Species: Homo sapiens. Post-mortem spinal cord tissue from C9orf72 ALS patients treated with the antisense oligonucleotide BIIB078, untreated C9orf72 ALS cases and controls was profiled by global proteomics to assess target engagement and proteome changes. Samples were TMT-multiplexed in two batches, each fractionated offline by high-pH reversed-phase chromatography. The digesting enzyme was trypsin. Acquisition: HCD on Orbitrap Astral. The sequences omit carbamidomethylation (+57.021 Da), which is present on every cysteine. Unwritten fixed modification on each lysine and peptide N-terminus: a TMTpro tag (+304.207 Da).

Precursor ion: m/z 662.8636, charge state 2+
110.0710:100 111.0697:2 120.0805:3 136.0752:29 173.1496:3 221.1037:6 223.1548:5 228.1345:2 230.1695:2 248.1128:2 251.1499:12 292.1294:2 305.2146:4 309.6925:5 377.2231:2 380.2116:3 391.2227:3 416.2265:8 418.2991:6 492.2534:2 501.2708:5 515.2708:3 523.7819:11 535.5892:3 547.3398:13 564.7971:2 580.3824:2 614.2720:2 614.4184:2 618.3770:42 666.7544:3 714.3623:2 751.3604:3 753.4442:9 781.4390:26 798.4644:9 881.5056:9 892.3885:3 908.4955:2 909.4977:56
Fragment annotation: [(416.2265, "y3"), (418.2991, "b1"), (547.3398, "b2"), (618.3770, "b3"), (781.4390, "b4"), (909.4977, "b5"), (523.7819, "b6++"), (515.2708, "b6-NH3++"), (753.4442, "a4"), (881.5056, "a5"), (223.1548, "HL-CO internal"), (251.1499, "HL internal"), (292.1294, "YQ internal"), (110.0710, "imm. H"), (120.0805, "imm. F"), (136.0752, "imm. Y"), (305.2146, "cleaved tag")]
Call: LEAYQHLF (firm, 98%)
Modified residues: only the fixed ones
Molecular formula: C57[13C]7H94N12[15N]2O16
Precursor error: -1.6 ppm
Intensity explained: 83%
Peptide ends: one end was not made by the enzyme
Stretches of unproven order: L7-F8